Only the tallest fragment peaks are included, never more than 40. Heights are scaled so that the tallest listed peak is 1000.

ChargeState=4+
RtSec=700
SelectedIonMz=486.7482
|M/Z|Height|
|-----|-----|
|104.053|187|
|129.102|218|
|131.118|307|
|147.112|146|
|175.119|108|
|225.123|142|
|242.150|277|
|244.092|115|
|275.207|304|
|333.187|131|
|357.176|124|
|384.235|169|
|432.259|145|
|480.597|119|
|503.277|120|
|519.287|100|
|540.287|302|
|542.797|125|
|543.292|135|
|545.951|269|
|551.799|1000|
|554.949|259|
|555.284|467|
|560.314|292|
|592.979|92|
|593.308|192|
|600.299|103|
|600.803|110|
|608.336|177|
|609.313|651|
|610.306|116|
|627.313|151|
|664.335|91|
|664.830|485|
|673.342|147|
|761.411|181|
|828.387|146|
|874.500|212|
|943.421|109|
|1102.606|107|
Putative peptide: RLKEGDAGPNTGGMGAVASR [fairly confident, 90%]
Chemical formula: C78H134N28O28S | Theoretical neutral mass: 1942.9643 Da | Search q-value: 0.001 | Protein's organism: Akkermansia muciniphila | Precursor neutral mass: 1942.964 Da | Order taken from the database: R1-G13, G15-A16, A18-S19
Peak annotations: imm M at 104.053; y1 at 175.119; y3 at 333.187; y4 at 432.259; y6-NH3 at 543.292; y6 at 560.314; b13^2 at 627.313; y7-H2O at 673.342

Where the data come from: The sample is from Akkermansia muciniphila ATCC BAA-835. Conditions of this sample: strain: MucT (ATCC BAA-835); material: cells; medium: basal medium; treatment: vehicle control; time: 12 h. Digest: trypsin. Instrument: Orbitrap Exploris 480 (fragmentation by HCD).